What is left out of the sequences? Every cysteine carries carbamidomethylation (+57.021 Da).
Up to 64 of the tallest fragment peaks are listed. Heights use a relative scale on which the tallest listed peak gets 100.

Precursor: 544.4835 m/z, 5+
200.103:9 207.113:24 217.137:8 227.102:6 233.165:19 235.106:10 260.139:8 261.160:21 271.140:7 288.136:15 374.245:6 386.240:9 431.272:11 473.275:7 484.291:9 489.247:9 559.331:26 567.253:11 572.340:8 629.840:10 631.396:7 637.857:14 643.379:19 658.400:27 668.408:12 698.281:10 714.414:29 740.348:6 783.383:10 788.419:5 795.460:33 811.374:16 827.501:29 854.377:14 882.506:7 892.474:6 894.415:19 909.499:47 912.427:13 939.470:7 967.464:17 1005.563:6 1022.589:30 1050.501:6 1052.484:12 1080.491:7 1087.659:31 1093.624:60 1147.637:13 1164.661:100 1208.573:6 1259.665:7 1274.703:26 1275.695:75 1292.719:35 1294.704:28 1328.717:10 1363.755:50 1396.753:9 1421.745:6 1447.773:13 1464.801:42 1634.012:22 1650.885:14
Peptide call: GVMISHDNITWTAQAALNHVQAGKR (almost certain)
Elemental formula: C117H188N38O35S | Calculated mass: 2717.3820 Da | Error: -0.3 ppm | Share of listed intensity explained: 56% | Bonds covered: 15 of 24 | Source protein: long-chain-fatty-acid--CoA ligase (NEMVEDRAFT_v1g231022, A7SW65) | Protein's organism: Nematostella vectensis | Observed mass: 2717.381 Da
Peak assignments:
200.103 9 internal AQ
207.113 24 ?
217.137 8 ?
227.102 6 ?
233.165 19 ?
235.106 10 ?
260.139 8 a3
261.160 21 ?
271.140 7 internal AQA
288.136 15 b3
374.245 6 ?
386.240 9 ?
431.272 11 y4
473.275 7 ?
484.291 9 ?
489.247 9 ?
559.331 26 y5
567.253 11 ?
572.340 8 ?
629.840 10 ?
631.396 7 ?
637.857 14 ?
643.379 19 ?
658.400 27 y6
668.408 12 ?
698.281 10 ?
714.414 29 ?
740.348 6 ?
783.383 10 ?
788.419 5 ?
795.460 33 y7
811.374 16 ?
827.501 29 ?
854.377 14 b8
882.506 7 ?
892.474 6 y8-NH3
894.415 19 ?
909.499 47 y8
912.427 13 ?
939.470 7 a9
967.464 17 b9
1005.563 6 y9-NH3
1022.589 30 y9
1050.501 6 b10-H2O
1052.484 12 ?
1080.491 7 ?
1087.659 31 ?
1093.624 60 y10
1147.637 13 y11-NH3
1164.661 100 y11
1208.573 6 ?
1259.665 7 ?
1274.703 26 ?
1275.695 75 y12-NH3
1292.719 35 y12
1294.704 28 ?
1328.717 10 ?
1363.755 50 y13
1396.753 9 ?
1421.745 6 ?
1447.773 13 y14-NH3
1464.801 42 y14
1634.012 22 ?
1650.885 14 y15

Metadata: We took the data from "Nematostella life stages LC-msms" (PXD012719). The sample originates from Nematostella vectensis. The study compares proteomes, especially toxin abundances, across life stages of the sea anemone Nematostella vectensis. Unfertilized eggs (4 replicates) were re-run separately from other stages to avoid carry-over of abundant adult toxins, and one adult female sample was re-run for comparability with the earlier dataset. Protease: trypsin. MS/MS acquired on Q Exactive. Fragment peaks have been charge-reduced to 1+ wherever their charge could be determined.